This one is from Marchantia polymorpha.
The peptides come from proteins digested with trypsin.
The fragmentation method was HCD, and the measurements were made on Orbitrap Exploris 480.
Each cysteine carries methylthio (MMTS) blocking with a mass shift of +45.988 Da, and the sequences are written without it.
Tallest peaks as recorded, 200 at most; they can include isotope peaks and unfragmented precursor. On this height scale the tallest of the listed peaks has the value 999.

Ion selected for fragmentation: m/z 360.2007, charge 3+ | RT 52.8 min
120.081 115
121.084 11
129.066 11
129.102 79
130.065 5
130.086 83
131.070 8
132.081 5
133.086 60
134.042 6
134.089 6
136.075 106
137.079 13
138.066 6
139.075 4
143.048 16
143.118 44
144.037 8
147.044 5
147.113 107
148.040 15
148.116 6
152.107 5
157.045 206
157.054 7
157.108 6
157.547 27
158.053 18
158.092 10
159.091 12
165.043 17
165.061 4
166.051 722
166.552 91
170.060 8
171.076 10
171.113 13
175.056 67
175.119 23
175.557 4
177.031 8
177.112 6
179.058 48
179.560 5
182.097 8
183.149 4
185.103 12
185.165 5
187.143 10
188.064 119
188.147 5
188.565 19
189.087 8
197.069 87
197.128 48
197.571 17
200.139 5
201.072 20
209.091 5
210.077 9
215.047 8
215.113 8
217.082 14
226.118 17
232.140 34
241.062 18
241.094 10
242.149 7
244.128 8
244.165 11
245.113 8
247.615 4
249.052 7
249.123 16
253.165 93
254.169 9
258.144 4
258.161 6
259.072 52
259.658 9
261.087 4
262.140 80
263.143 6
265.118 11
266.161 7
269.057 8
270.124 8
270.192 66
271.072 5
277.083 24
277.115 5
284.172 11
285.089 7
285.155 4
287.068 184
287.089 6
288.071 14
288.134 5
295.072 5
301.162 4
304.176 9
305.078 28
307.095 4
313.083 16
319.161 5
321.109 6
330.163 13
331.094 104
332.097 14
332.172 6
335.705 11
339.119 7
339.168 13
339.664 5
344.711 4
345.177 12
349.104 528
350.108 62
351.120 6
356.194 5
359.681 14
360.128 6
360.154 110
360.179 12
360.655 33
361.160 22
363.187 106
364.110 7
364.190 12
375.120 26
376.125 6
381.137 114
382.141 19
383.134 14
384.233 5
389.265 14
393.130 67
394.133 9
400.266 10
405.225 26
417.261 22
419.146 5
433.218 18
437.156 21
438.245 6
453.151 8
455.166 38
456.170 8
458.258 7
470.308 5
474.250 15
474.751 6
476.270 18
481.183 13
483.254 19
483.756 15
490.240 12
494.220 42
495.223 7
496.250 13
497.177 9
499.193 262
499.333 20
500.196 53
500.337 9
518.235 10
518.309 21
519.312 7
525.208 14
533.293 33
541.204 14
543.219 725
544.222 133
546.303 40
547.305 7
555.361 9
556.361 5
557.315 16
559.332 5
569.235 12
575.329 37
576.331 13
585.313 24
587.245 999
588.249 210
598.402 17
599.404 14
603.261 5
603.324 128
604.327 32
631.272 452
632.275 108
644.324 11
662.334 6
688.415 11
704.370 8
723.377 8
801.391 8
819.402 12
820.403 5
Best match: IRFEGLTDK
Est. probability: 90%
Could also be: -
Elemental formula: C48H79N13O15
Calculated mass: 1077.5819 Da
Backbone bonds with an ion: 8 of 8
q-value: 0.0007
Order not fixed by the main ion series: none
Interpreted peaks:
* 120.081 = imm F
* 121.084 = imm F iso1
* 129.102 = y1-H2O
* 130.086 = y1-NH3
* 147.113 = y1
* 148.116 = y1 iso1
* 182.097 = y3^2
* 244.128 = y2-H2O
* 245.113 = y2-NH3
* 253.165 = b2-NH3
* 254.169 = b2-NH3 iso1
* 258.144 = y5-H2O^2
* 262.140 = y2
* 263.143 = y2 iso1
* 270.192 = b2
* 345.177 = y3-H2O
* 363.187 = y3
* 364.190 = y3 iso1
* 389.265 = a3
* 417.261 = b3
* 458.258 = y4-H2O
* 474.250 = y8-H2O^2
* 474.751 = y8-H2O^2 iso1
* 476.270 = y4
* 483.254 = y8^2
* 483.756 = y8^2 iso1
* 518.309 = a4
* 519.312 = a4 iso1
* 533.293 = y5
* 546.303 = b4
* 547.305 = b4 iso1
* 575.329 = a5
* 576.331 = a5 iso1
* 585.313 = b5-H2O
* 603.324 = b5
* 604.327 = b5 iso1
* 644.324 = y6-H2O
* 662.334 = y6